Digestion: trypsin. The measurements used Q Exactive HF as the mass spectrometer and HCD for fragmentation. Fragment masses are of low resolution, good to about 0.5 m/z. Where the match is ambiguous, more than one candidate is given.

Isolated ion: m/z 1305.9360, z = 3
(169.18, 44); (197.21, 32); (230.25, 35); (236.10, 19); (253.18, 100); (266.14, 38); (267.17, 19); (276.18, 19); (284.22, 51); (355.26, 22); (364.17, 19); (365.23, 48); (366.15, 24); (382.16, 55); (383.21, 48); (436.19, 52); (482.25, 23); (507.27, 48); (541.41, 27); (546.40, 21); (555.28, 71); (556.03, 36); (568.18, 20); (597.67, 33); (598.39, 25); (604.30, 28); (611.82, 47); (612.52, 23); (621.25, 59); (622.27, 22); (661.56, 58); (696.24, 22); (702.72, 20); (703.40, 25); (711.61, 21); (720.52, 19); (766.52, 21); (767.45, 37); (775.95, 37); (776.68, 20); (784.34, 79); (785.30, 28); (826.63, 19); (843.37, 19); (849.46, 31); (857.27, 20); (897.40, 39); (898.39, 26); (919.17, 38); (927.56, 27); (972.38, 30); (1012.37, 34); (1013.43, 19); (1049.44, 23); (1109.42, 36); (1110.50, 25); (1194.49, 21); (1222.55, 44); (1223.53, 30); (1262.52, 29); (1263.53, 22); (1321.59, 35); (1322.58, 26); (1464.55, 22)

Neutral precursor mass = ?
Evaluating 3 × (m/z − 1.00728) gives 3914.786 Da.

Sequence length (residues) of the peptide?
The peptide has 34 residues.

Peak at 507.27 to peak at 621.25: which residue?
The gap amounts to 113.98; the matching residue is asparagine (N) at residue mass 114.04.

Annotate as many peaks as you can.
276.18 = y2, 436.19 = y3, 507.27 = y4, 621.25 = y5, 784.34 = y6, 897.40 = y7, 1012.37 = y8, 1262.52 = y10, 1464.55 = y12, 253.18 = b2, 382.16 = b3, 696.24 = b6, 843.37 = b7, 972.38 = b8, 1109.42 = b9, 555.28 = b9++, 1222.55 = b10, 611.82 = b10++, 1321.59 = b11, 661.56 = b11++, 775.95 = b13++, 849.46 = b14++, 604.30 = y5-NH3, 236.10 = b2-NH3, 364.17 = b3-H2O, 482.25 = a4, 622.27 = y5 iso1, 785.30 = y6 iso1, 898.39 = y7 iso1, 1013.43 = y8 iso1, 1110.50 = b9 iso1, 1223.53 = b10 iso1, 1263.53 = y10 iso1, 1322.58 = b11 iso1

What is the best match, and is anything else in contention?
DHEKDAFEHIVTQFSSVPVSVVSDSYDIYNAC(+57.02)EK, 99%